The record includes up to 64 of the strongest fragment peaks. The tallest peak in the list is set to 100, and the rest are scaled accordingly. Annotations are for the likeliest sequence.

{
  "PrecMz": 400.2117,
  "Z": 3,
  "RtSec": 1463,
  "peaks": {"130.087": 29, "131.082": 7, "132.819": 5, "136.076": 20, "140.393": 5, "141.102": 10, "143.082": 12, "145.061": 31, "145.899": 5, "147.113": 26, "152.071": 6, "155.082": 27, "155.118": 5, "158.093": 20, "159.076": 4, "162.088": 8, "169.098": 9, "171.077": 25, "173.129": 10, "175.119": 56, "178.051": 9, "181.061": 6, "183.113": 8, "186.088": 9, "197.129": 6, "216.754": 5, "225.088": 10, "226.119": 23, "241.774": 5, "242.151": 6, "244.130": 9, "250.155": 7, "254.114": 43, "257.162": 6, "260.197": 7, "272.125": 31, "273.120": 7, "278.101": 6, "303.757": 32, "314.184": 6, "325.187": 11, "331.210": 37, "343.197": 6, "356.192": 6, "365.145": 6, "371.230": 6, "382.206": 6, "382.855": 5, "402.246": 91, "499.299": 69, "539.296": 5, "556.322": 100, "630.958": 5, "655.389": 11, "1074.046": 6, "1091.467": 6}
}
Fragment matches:
m/z 131.08: int. GT-28
m/z 141.10: int. PA-28
m/z 143.08: int. P[Oxidation]G-28
m/z 145.06: b2
m/z 155.08: int. GP
m/z 158.09: y1-17
m/z 159.08: int. GT
m/z 169.10: int. PA
m/z 171.08: int. P[Oxidation]G
m/z 175.12: y1
m/z 186.09: int. GQ
m/z 226.12: int. GPA
m/z 250.16: y5^2
m/z 254.11: int. P[Oxidation]GT-18
m/z 257.16: y2-17
m/z 272.13: int. P[Oxidation]GT
m/z 273.12: b3
m/z 314.18: y3-17
m/z 325.19: int. VGPA
m/z 331.21: y3
m/z 402.25: y4
m/z 499.30: y5
m/z 539.30: y6-17
m/z 556.32: y6
m/z 655.39: y7
Rank 1: SGQP[Oxidation]GTVGPAGVR, moderate
Observed mass: 1197.613 Da

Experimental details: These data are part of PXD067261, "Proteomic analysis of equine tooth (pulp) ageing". Source species: Equus caballus. Proteolysis was carried out with trypsin. The peptides were measured on Q Exactive HF.